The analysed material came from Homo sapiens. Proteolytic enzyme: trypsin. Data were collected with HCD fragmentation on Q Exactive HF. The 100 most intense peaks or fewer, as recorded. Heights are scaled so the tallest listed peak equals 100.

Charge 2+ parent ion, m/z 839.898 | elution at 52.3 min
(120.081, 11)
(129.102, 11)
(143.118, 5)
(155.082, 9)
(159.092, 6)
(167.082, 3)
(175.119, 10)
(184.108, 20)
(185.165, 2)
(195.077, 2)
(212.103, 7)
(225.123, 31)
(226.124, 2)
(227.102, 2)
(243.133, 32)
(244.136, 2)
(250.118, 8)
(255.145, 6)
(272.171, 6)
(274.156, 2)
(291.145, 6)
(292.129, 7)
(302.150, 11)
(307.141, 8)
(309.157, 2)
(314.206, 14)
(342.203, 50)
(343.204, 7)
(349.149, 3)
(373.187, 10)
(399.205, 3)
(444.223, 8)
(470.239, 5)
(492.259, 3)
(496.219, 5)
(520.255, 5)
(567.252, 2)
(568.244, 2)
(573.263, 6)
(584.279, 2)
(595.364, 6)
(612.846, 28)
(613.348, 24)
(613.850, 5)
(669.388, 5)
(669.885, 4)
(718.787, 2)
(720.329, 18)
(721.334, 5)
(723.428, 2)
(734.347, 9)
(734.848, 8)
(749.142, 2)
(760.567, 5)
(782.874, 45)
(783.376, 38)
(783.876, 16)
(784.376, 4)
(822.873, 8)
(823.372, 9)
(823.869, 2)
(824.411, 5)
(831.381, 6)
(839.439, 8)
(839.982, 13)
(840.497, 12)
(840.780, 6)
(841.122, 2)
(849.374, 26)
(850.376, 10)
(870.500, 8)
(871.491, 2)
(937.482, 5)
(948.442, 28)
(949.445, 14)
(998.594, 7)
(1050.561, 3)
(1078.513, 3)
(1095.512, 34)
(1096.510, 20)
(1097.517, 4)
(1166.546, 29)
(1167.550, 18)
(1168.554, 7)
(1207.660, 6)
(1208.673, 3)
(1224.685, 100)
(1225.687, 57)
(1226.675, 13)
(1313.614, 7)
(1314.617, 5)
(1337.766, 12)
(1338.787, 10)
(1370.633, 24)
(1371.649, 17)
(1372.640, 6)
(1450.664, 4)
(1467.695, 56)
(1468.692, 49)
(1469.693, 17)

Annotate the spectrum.
imm(F) = 120.081; int(PG) = 155.082; y1+ = 175.119; a2+ = 184.108; b2-NH3+ = 195.077; b2+ = 212.103; y2-NH3+ = 255.145; y2+ = 272.171; b3-H2O+ = 291.145; b3-NH3+ = 292.129; int(PGF) = 302.150; b3+ = 309.157; b4-NH3+ = 349.149; int(PGFA) = 373.187; int(PPGF) = 399.205; y3+ = 444.223; int(PPGFA) = 470.239; b5-NH3+ = 496.219; int(PGFAF) = 520.255; b6-NH3+ = 567.252; y4+ = 573.263; b6+ = 584.279; y5+ = 720.329; y5+ isotope = 721.334; y12++ = 734.347; y12++ isotope = 734.848; y13++ = 782.874; y13++ isotope = 783.376; y13++ 2nd isotope = 783.876; y13++ 3rd isotope = 784.376; prec-NH3++ = 831.381; y6+ = 849.374; y6+ isotope = 850.376; y7+ = 948.442; y7+ isotope = 949.445; y8+ = 1095.512; y8+ isotope = 1096.510; y8+ 2nd isotope = 1097.517; y9+ = 1166.546; y9+ isotope = 1167.550; y9+ 2nd isotope = 1168.554; y10+ = 1313.614; y10+ isotope = 1314.617; y11+ = 1370.633; y12-NH3+ = 1450.664; y12+ = 1467.695; y12+ isotope = 1468.692; y12+ 2nd isotope = 1469.693

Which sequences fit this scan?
{"NPPGFAFVEFED(cam)PR": 0.90}

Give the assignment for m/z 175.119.
The ion at m/z 175.119 is y1+, corresponding to the last residue (R), charge 1+.

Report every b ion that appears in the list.
b2, b3 and b6.